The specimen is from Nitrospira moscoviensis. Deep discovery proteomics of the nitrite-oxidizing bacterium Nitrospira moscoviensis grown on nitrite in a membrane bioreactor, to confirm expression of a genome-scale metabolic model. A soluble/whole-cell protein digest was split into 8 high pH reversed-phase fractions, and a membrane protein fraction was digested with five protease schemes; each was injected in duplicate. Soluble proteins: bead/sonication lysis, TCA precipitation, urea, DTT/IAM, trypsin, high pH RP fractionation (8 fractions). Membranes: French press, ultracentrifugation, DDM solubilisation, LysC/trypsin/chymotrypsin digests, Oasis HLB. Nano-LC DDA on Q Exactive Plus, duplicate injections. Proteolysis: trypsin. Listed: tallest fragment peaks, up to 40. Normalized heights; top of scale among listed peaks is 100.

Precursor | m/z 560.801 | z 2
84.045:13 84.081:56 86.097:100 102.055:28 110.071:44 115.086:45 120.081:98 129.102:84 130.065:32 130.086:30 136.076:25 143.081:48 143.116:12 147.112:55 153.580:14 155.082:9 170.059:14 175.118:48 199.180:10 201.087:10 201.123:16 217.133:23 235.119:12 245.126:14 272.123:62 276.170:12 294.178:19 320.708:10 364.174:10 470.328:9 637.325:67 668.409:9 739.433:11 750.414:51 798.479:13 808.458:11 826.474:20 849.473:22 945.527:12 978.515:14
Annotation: 175.118 y1; 637.325 y5; 750.414 y6; 849.473 y7; 978.515 y8; 143.081 b2; 272.123 b3; 115.086 a2; 201.087 internal AE; 84.045 immonium E-H2O; 86.097 immonium L/I; 102.055 immonium E; 136.076 immonium Y
Interpretation: AAEVLGYLER
Posterior probability: 99%
Theoretical neutral mass: 1119.5924 Da; Backbone bonds with an ion: 5 of 9; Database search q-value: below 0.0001; From protein: histidine kinase (NITMOv2_3631, A0A0K2GGD8); Neutral mass: 1119.587 Da; Order not fixed by the main ion series: G6-E9